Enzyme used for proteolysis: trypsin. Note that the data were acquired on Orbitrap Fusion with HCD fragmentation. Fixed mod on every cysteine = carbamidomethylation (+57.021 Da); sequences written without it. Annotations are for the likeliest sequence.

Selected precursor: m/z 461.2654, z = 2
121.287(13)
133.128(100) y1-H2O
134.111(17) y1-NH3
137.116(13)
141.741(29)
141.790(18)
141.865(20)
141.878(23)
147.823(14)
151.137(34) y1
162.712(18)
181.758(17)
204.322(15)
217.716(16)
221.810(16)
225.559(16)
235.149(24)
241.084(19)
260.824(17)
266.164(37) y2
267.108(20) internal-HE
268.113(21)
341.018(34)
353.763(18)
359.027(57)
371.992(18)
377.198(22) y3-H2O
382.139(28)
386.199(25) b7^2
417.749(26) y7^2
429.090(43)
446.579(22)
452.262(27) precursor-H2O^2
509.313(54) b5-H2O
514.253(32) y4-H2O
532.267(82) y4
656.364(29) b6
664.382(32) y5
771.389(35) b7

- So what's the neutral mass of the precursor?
  That works out to 920.516 Da: (m/z − 1.00728) × 2.

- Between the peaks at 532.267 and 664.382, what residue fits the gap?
  Taking the difference yields 132.115, in agreement with lysine (K) with a SILAC label, residue mass 132.120.

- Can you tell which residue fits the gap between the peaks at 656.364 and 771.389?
  The gap amounts to 115.025; the matching residue is aspartate (D) at residue mass 115.027.

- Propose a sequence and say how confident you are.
  * SGLK(+4.03)HEDK(+4.03) | 0.99